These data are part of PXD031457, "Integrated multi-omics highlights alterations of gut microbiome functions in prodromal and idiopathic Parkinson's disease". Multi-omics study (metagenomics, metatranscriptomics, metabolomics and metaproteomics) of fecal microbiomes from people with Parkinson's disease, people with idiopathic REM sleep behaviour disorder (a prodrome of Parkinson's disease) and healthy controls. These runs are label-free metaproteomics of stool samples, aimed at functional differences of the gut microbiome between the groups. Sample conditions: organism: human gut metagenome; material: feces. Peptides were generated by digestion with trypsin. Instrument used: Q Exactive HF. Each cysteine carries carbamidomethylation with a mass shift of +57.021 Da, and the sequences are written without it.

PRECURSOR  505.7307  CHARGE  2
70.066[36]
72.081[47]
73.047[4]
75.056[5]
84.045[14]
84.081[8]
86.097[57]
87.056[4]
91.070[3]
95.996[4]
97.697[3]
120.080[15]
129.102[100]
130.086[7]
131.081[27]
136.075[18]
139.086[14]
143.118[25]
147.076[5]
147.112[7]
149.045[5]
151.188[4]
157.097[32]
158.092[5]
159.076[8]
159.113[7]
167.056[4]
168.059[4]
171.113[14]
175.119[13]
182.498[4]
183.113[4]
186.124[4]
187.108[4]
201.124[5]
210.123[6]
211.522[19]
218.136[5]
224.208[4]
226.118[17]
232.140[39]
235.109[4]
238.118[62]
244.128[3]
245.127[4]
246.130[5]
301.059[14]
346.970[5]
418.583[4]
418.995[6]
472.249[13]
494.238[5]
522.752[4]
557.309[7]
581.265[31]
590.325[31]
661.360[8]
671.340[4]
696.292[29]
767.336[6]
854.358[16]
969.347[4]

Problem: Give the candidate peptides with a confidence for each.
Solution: GVSAN[Deamidated]SFDGR (prob. 99%)

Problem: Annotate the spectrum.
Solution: 129.102 -> a2, 72.081 -> immonium V, 232.140 -> y2, 157.097 -> b2, 581.265 -> y5, 696.292 -> y6, 131.081 -> int(SA-CO), 226.118 -> b3-H2O, 854.358 -> y8, 120.080 -> immonium F, 139.086 -> b2-H2O, 175.119 -> y1, 159.076 -> int(SA), 159.113 -> int(VS-CO), 767.336 -> y7, 158.092 -> y1-NH3, 494.238 -> y4, 235.109 -> int(SF), 187.108 -> int(VS), 244.128 -> b3